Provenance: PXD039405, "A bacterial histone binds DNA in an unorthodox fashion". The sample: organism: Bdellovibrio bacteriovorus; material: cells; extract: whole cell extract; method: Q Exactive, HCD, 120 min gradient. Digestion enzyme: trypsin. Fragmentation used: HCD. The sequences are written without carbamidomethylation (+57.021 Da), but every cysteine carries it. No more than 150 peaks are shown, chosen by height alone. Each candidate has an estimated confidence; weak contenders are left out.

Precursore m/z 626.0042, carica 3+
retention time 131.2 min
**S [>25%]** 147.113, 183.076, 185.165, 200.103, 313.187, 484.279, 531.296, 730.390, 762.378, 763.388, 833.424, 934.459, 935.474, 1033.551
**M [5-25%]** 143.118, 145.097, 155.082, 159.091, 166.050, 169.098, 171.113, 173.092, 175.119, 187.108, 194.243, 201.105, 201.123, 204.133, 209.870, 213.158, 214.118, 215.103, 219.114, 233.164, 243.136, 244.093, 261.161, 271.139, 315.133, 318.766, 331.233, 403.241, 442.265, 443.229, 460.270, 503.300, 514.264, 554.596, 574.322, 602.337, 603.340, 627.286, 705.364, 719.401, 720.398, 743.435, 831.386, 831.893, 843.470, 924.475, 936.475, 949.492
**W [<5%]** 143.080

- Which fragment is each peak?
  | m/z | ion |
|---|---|
| 147.11 | y1 +K |
| 331.23 | y3 +AL |
| 460.27 | y4 +E |
| 574.32 | y5 +N |
| 705.36 | y6 +M |
| 762.38 | y7 +G |
| 833.42 | y8 +A |
| 934.46 | y9 +T |
| 1033.55 | y10 +V |
| 200.10 | b2 +AQ |
| 313.19 | b3 +L |
| 531.30 | b5 +FA |
| 602.34 | b6 +A |
| 730.39 | b7 +Q |
| 843.47 | b8 +L |
| 442.27 | y4-H2O |
| 183.08 | b2-NH3 |
| 443.23 | b4-NH3 |
| 514.26 | b5-NH3 |
| 503.30 | a5 |
| 143.08 | int AA |
| 145.10 | int TA-CO |
| 155.08 | int TA-H2O |
| 173.09 | int TA |
| 185.17 | int LV-CO |
| 201.12 | int VT |
| 213.16 | int LV |
| 219.11 | int FA |
| 233.16 | int LF-CO |
| 244.09 | int NE |
| 261.16 | int LF |
| 271.14 | int AAQ |
| 201.11 | b2 13C |
| 603.34 | b6 13C |
| 763.39 | y7 13C |

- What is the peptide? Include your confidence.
  AQLFAAQLVTAGMNEALK
Confidence: 99%
Not ruled out: none found

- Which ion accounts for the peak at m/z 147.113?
  The peak at m/z 147.113 comes from y1, that is, the last residue (K), charge 1+.

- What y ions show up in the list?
  y1, y3, y4, y5, y6, y7, y8, y9 and y10.

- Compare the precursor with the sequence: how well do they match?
  Theoretical m/z 626.0047; mass error -0.9 ppm.